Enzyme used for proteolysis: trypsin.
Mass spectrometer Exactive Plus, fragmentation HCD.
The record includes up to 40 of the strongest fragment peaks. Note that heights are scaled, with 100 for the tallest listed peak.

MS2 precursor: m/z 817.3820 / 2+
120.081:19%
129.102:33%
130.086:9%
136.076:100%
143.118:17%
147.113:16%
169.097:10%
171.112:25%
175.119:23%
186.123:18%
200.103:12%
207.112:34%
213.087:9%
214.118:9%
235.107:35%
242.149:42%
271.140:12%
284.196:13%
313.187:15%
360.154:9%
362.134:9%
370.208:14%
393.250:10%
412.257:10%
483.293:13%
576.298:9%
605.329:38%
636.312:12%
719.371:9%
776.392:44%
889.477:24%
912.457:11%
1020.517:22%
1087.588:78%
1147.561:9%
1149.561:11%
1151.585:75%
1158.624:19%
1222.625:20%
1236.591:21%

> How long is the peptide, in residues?
The peptide has 14 residues.

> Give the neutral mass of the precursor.
1632.749 Da. Working: subtract the proton mass 1.00728 from the m/z, then multiply by 2.

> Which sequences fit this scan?
YAYSEMLGNPDFVK
Match confidence: firm, 99%

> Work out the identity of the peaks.
120.081 imm F, 129.102 y1-H2O+, 130.086 y1-NH3+, 136.076 imm Y, 143.118 internal LG-CO, 147.113 y1+, 171.112 internal LG, 207.112 a2+, 213.087 internal PD, 235.107 b2+, 360.154 internal PDF, 393.250 y3+, 605.329 y5+, 719.371 y6+, 776.392 y7+, 889.477 y8+, 1020.517 y9+, 1149.561 y10+, 1236.591 y11+

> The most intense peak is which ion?
The peak at m/z 136.076 is assigned to imm Y, which represents the immonium ion of tyrosine.

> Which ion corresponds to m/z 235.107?
The peak at m/z 235.107 is the ion b2+, which here means the first 2 residues (YA), charge 1+.